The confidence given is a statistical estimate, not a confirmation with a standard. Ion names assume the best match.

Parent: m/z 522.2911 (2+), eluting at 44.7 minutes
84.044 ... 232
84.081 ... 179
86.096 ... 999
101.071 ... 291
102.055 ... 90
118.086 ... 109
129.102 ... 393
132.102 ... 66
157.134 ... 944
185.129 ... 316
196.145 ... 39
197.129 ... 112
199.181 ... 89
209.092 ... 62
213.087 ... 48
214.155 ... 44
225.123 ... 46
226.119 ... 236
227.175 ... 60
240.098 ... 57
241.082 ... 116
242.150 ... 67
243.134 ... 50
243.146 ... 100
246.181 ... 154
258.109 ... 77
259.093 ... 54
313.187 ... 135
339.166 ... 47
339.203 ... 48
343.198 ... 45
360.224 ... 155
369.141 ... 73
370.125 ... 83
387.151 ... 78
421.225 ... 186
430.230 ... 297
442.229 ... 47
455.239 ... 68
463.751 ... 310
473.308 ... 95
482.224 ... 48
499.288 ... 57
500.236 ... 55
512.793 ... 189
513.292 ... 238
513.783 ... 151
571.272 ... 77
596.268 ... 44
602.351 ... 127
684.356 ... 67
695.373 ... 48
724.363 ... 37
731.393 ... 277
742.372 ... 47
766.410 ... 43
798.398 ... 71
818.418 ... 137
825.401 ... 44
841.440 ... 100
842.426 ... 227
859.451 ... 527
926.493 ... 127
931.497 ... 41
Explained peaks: Imm-L/I at 86.096; a_2 at 157.134; y_7 at 859.451; b_2 at 185.129; b_8++ at 463.751; y_7++ at 430.230; Imm-Q at 101.071; y_6 at 731.393; Imm-E-H2O at 84.044; y_7-NH3 at 842.426; y_7-H2O++ at 421.225; Imm-K-NH3 at 84.081; y_3 at 360.224; y_2 at 246.181; b_3 at 313.187; y_5 at 602.351; b_8 at 926.493; internal EE-H2O at 241.082; y_1 at 118.086; internal NK at 243.146; y_7-H2O at 841.440; y_4 at 473.308; Imm-E at 102.055; internal QEE at 387.151; b_5 at 571.272; internal QE at 258.109; internal QEE-H2O at 369.141; b_7 at 798.398; b_8-NH3++ at 455.239; b_6 at 684.356; internal IQ at 242.150; internal QE-H2O at 240.098; internal IQEE at 500.236; internal EE at 259.093; internal EL at 243.134; b_4 at 442.229; internal EL-H2O at 225.123; y_3-NH3 at 343.198; internal IQ-CO at 214.155
Assignment: AIQEELNKV
How sure: 0.99
Mods: none | Molecular formula: C45H78N12O16 | Calculated monoisotopic mass: 1042.5659 Da | Error: +1.7 ppm | Residues the ladder does not order: A1-I2

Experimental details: This one is from Homo sapiens. Sample details: run type: fraction series; strain: SK-N-MC expressing HLA-A*02:01; material: cells; health: Ewing sarcoma; treatment: interferon gamma; dose: 100 IU/mL; time: 24 h; extract: HLA class I peptides (bb7.2 immunoprecipitation); fraction: 5. Enzyme: none (no digestion step). Mass spectrometer Orbitrap Fusion, fragmentation HCD.